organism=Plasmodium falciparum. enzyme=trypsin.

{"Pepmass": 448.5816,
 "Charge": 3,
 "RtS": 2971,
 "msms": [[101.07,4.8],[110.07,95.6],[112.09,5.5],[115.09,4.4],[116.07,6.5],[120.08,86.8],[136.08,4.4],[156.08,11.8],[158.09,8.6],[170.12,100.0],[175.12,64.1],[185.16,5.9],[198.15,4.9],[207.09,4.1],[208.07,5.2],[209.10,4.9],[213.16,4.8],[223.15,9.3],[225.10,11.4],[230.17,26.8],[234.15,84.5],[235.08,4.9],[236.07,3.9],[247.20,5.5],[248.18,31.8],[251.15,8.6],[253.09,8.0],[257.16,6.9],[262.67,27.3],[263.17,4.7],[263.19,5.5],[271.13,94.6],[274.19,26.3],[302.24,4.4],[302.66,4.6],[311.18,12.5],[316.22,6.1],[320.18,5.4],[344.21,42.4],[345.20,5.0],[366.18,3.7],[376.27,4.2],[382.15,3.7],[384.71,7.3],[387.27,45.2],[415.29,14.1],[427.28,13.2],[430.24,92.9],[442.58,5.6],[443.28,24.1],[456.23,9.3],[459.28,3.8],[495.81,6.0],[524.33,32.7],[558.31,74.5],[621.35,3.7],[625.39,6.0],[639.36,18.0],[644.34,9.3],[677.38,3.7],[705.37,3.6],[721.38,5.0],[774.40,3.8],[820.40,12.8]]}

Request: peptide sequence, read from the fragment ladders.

The precursor has m/z 448.5816 and charge 3+, which gives a neutral mass of 1342.723 Da.

We read the y series from the C-terminus, starting from water plus a proton (19.018):
y1 175.12: +156.10 = R
y2 274.19: +99.07 = V
y3 387.27: +113.08 = L/I
y4 524.33: +137.06 = H
y5 639.36: +115.03 = a gap consistent with D
Subtracting the last y ion from MH+: 704.37 = unidentified residues

Reading from the N-terminal end, the b series starts at a proton (1.007):
b1 344.21: +343.20 = N with the terminal +229.16
b2 443.28: +99.07 = V
b3 558.31: +115.03 = D
b4 705.37: +147.06 = F
b5 820.40: +115.03 = a gap consistent with D

Sequence with mass gaps: [+229.1629]-NVDF<115.03>HLVR. Leu and Ile weigh the same, so both are written L.

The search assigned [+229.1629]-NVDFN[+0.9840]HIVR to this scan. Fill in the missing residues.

115.03 Da is N[+0.9840], whose residues add up to 115.027.
Peptide mass: 1342.720 Da (calculated).

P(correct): 99%
Ion assignments:
Imm-H: 110.07
Imm-F: 120.08
b3: 558.31
y1: 175.12
y3: 387.27
b1: 344.21
y4: 524.33
y4++: 262.67
intact tag: 230.17
y2: 274.19
b2: 443.28
y5: 639.36
a2: 415.29
b5: 820.40
N[+0.9840]H-CO internal: 225.10
HI-CO internal: 223.15
HI internal: 251.15
y1-NH3: 158.09
N[+0.9840]H internal: 253.09
y2-NH3: 257.16
a1: 316.22
IV-CO internal: 185.16
precursor-H2O+++: 442.58
Imm-R-NH3: 112.09
y5++: 320.18
IV internal: 213.16
N[+0.9840]HI internal: 366.18
a4: 677.38
b4: 705.37